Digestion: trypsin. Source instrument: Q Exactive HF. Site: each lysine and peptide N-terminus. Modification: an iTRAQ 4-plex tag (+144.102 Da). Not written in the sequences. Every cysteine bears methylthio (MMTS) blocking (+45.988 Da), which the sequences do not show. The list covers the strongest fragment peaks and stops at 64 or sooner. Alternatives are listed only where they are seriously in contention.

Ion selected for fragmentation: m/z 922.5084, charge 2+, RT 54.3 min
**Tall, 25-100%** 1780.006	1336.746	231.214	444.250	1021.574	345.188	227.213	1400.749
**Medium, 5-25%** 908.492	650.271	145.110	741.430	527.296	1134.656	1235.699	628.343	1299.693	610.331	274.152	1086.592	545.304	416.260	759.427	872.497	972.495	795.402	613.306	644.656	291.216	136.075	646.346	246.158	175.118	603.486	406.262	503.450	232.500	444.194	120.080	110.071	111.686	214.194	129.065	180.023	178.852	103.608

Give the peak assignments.
y1 (175.118) | y5 (613.306) | y8 (972.495) | y11 (1299.693) | y12 (1400.749) | b1 (274.152) | b2 (345.188) | b3 (444.250) | b4 (545.304) | b5 (646.346) | b6 (759.427) | y7-CH4SO (795.402) | y8-CH4SO (908.492) | y9-CH4SO (1021.574) | y10-CH4SO (1134.656) | y11-CH4SO (1235.699) | y12-CH4SO (1336.746) | b4-H2O (527.296) | b5-H2O (628.343) | b6-H2O (741.430) | a1 (246.158) | a3 (416.260) | immonium H (110.071) | intact tag (145.110)

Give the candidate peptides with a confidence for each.
EAVTTLLLM(ox)VHEATR
Estimated confidence: 99%